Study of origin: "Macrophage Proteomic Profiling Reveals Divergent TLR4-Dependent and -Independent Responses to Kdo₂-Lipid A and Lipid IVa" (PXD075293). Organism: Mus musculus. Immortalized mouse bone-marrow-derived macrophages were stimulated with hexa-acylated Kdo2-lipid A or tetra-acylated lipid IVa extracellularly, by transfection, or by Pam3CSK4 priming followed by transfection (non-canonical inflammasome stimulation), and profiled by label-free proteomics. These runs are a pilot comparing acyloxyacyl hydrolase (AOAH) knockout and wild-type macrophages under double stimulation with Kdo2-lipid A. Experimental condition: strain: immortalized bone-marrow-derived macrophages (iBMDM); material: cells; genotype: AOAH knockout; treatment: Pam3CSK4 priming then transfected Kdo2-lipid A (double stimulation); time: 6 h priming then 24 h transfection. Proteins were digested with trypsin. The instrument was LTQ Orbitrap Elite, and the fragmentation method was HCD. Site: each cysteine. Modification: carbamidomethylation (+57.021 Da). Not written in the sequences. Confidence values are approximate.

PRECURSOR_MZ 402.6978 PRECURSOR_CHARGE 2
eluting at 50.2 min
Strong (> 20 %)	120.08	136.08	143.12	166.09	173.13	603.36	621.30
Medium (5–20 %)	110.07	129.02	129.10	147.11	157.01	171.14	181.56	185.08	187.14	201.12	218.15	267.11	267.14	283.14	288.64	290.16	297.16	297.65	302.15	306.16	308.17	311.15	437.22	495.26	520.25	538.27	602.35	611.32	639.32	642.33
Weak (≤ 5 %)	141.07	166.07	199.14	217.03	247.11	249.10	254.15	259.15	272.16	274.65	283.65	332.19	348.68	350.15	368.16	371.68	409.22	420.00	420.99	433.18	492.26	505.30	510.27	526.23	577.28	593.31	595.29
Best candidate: GIHETTF, 0.85
Mods: none
Molecular formula: C36H53N9O12
Theoretical neutral mass: 803.3814 Da
Error: -0.4 ppm
Matched intensity: 47%
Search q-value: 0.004
Measured neutral mass: 803.381 Da
Specificity: one end was not made by the enzyme
Order taken from the database: G1-H3
Identified fragments:
mz,ion
166.09,y1
120.08,Imm-F
143.12,a2
621.30,b6-H2O
437.22,b4
308.17,b3
520.25,b5-H2O
639.32,b6
538.27,b5
267.11,HE internal
110.07,Imm-H
311.15,b6-H2O++
267.14,y2
290.16,b3-H2O
510.27,a5
350.15,HET-H2O internal
409.22,a4
368.16,HET internal
249.10,HE-H2O internal